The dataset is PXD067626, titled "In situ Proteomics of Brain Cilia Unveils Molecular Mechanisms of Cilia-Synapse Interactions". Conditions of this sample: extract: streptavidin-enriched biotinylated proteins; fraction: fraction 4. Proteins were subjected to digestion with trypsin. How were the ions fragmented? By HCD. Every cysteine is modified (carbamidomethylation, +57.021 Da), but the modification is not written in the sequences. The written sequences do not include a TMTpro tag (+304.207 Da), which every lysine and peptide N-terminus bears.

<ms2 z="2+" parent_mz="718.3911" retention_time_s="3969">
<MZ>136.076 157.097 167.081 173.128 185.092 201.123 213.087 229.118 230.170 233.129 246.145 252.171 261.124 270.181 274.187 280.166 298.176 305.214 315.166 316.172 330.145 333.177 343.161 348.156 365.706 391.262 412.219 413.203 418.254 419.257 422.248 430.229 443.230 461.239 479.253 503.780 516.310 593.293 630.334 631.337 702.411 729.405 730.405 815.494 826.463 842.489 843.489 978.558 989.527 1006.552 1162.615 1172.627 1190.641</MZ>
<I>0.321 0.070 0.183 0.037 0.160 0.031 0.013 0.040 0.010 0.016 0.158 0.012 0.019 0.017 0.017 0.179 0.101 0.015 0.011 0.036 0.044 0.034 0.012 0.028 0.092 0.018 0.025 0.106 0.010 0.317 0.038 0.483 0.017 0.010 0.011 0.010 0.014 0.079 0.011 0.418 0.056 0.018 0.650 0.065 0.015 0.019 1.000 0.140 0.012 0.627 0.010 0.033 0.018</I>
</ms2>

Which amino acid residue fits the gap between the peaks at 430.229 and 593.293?
The difference is 163.064, which corresponds to tyrosine (Y), residue mass 163.063.

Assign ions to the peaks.
246.145 y2 | 333.177 y3 | 430.229 y4 | 593.293 y5 | 419.257 b1 | 516.310 b2 | 631.337 b3 | 730.405 b4 | 843.489 b5 | 1006.552 b6 | 1190.641 b8 | 229.118 y2-NH3 | 315.166 y3-H2O | 412.219 y4-H2O | 413.203 y4-NH3 | 826.463 b5-NH3 | 989.527 b6-NH3 | 1172.627 b8-H2O | 391.262 a1 | 702.411 a4 | 815.494 a5 | 978.558 a6 | 157.097 internal PS-CO | 167.081 internal PS-H2O | 173.128 internal SL-CO | 185.092 internal PS | 201.123 internal SL | 213.087 internal PD | 233.129 internal YP-CO | 261.124 internal YP | 280.166 internal PSL-H2O | 298.176 internal PSL | 330.145 internal YPS-H2O | 348.156 internal YPS | 461.239 internal LYPS | 136.076 imm(Y) | 305.214 whole tag

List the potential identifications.
* NPDVLYPSLN (confidence 99%)

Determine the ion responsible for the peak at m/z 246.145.
Assignment for m/z 246.145: y2, i.e. the last 2 residues (LN), charge 1+.

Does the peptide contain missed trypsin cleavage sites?
The peptide contains none.

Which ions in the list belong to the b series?
b1, b2, b3, b4, b5, b6 and b8.

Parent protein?
Alpha-1,3/1,6-mannosyltransferase ALG2 (Alg2, Q9DBE8), residues 195 to 204.